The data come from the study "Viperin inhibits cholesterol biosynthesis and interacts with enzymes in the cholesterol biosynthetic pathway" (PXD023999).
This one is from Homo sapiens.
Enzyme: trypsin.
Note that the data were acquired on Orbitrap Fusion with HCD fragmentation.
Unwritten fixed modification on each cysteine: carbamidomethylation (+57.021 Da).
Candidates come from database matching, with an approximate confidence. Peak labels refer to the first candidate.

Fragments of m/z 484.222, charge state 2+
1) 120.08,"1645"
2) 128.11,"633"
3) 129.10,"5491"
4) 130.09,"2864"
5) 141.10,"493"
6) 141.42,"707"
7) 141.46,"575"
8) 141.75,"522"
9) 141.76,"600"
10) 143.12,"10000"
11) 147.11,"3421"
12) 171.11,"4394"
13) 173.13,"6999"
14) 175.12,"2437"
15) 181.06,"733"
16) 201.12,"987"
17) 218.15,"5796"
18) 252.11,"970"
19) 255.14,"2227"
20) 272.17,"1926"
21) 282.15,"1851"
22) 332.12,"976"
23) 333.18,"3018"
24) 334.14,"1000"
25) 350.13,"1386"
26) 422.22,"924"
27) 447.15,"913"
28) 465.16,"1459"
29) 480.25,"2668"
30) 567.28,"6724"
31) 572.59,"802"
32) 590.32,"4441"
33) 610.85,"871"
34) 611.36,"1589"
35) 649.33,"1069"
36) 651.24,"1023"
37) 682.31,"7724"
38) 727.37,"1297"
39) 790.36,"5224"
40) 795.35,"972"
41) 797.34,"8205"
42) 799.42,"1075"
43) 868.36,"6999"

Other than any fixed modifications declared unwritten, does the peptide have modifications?
Yes, namely deamidation on N4.

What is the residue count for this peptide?
9 residues in total.

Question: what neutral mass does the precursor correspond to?
Applying (m/z − 1.00728) × 2 yields 966.429 Da.

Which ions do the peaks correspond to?
147.11 y1 +K; 218.15 y2 +A; 333.18 y3 +D; 480.25 y4 +F; 567.28 y5 +S; 682.31 y6 +N[Deamidated]; 797.34 y7 +D; 868.36 y8 +A; 171.11 b2 +VA; 129.10 y1-H2O; 130.09 y1-NH3; 201.12 y2-NH3; 143.12 a2; 332.12 internal-N[Deamidated]SF-H2O; 334.14 internal-FDA; 350.13 internal-N[Deamidated]SF; 465.16 internal-DN[Deamidated]SF; 120.08 imm. F

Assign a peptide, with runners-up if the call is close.
1) VADN[Deamidated]SFDAK - 99%

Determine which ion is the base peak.
Peak m/z 143.12 -> a2: the first 2 residues (VA), charge 1+, minus CO.

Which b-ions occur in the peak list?
b2.